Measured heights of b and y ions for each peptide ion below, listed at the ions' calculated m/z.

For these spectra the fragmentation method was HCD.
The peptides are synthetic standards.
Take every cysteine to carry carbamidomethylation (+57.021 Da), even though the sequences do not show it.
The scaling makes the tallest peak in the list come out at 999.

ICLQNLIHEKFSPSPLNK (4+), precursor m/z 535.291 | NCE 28
147.113 86 y1+
261.156 66 y2+
274.122 392 b2+
328.192 152 y6++
371.708 39 y7++
374.240 36 y3+
428.563 45 y11+++
445.243 42 y8++
466.252 31 b11+++
466.258 31 y12+++
471.293 197 y4+
495.262 33 b12+++
556.624 89 b14+++
558.325 49 y5+
573.811 51 y10++
584.653 77 y15+++
622.348 809 y16+++
629.308 201 b5+
642.341 358 y11++
655.377 194 y6+
664.684 42 b17+++
675.691 999 y17+++
698.874 112 b11++
698.883 112 y12++
742.390 152 b12++
742.392 152 b6+
755.425 48 y13++
812.446 298 y14++
876.476 111 y15++
889.478 47 y8+

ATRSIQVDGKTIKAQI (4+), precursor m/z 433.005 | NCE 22
132.102 116 y1+
173.092 49 b2+
208.616 16 b4++
260.160 20 y2+
265.158 73 b5++
329.188 278 b6++
329.193 278 b3+
331.198 26 y3+
337.216 32 y6++
352.865 21 b10+++
358.217 42 y10+++
378.722 37 b7++
400.903 62 y11+++
416.225 97 b4+
424.242 132 b12+++
429.774 341 y8++
436.235 55 b8++
459.293 55 y4+
487.287 420 y9++
490.619 12 b14+++
519.642 268 y14+++
529.309 294 b5+
533.306 70 b15+++
536.822 999 y10++
553.325 545 y15+++
579.317 13 b11++
600.851 399 y11++
635.859 31 b12++
657.368 172 b6+
673.424 85 y6+
756.436 12 b7+
858.541 9 y8+
973.568 9 y9+

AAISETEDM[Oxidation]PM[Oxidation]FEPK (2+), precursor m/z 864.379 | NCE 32
143.081 224 b2+
147.113 87 y1+
244.166 999 y2+
256.166 347 b3+
343.198 208 b4+
373.208 124 y3+
472.240 61 b5+
513.717 14 y8++
520.277 164 y4+
573.288 34 b6+
628.762 55 y10++
667.312 44 y5+
693.284 10 y11++
702.330 11 b7+
736.800 10 y12++
764.365 888 y6+
793.342 10 y13++
817.357 51 b8+
911.400 231 y7+
964.393 36 b9+
1026.427 293 y8+
1155.470 213 y9+
1256.517 307 y10+
1385.560 112 y11+
1472.592 235 y12+
1585.676 16 y13+

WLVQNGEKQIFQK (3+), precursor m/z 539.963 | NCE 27
147.113 50 y1+
275.171 27 y2+
300.171 123 b2+
396.242 4 y6++
399.239 16 b3+
422.240 50 y3+
489.274 13 y8++
535.324 25 y4+
546.296 39 y9++
610.325 165 y10++
641.341 6 b5+
659.859 999 y11++
663.382 28 y5+
716.401 606 y12++
736.388 6 b12++
791.477 24 y6+
920.520 4 y7+
977.541 15 y8+
1091.584 42 y9+

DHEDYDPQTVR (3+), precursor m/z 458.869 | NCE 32
175.119 737 y1+
253.093 846 b2+
274.187 170 y2+
300.677 832 y5++
375.235 999 y3+
382.136 378 b3+
497.163 922 b4+
503.294 691 y4+
600.346 857 y5+
660.226 428 b5+
775.253 611 b6+